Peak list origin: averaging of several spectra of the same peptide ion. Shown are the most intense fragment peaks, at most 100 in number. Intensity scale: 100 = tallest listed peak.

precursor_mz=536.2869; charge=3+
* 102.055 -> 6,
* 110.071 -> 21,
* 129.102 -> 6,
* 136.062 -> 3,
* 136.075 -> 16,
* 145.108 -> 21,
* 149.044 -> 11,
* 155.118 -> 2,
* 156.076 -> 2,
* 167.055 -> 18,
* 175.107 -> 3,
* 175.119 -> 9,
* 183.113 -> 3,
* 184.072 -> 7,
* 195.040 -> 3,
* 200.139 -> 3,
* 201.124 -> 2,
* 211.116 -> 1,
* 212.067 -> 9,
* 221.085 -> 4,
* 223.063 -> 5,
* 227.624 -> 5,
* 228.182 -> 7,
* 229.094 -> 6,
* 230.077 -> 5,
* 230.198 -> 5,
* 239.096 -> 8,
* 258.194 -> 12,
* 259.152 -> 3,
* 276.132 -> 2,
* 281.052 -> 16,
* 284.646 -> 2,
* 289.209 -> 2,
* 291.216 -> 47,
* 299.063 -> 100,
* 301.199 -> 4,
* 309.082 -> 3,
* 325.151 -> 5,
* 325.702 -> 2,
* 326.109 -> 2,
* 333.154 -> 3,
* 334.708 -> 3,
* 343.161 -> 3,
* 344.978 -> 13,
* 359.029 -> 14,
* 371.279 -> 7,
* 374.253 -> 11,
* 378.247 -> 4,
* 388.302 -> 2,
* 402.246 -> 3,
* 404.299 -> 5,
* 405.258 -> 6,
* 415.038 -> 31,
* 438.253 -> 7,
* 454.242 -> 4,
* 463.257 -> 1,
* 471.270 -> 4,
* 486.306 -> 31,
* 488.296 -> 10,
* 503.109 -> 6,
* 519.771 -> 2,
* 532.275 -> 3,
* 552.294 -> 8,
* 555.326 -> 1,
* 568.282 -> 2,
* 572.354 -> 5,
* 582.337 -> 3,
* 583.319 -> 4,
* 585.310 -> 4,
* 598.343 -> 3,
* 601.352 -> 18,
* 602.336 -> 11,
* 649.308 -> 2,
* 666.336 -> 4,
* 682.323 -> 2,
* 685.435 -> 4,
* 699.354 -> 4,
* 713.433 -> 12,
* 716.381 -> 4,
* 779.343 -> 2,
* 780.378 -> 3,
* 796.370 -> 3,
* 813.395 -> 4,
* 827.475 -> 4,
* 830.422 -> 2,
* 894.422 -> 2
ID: (+144.10)-ILDNINNNNM(+15.99)K(+144.10) (confidence 0.99)
PTMs: an iTRAQ 4-plex tag on the N-terminus, oxidation on M10 and an iTRAQ 4-plex tag on K11
Order not fixed by the main ion series: N4-I5
Identified fragments: 291.22 y1, 438.25 y2, 552.29 y3, 666.34 y4, 780.38 y5, 894.42 y6, 258.19 b1, 371.28 b2, 486.31 b3, 713.43 b5, 827.48 b6, 374.25 y2-CH4SO, 211.12 y2-NH3 2+, 488.30 y3-CH4SO, 602.34 y4-CH4SO, 649.31 y4-NH3, 716.38 y5-CH4SO, 830.42 y6-CH4SO, 582.34 b4-H2O, 583.32 b4-NH3, 230.20 a1, 685.44 a5, 343.16 int. LDN, 145.11 tag ion

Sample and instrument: The sample was prepared from Plasmodium falciparum. Precursors were fragmented using HCD.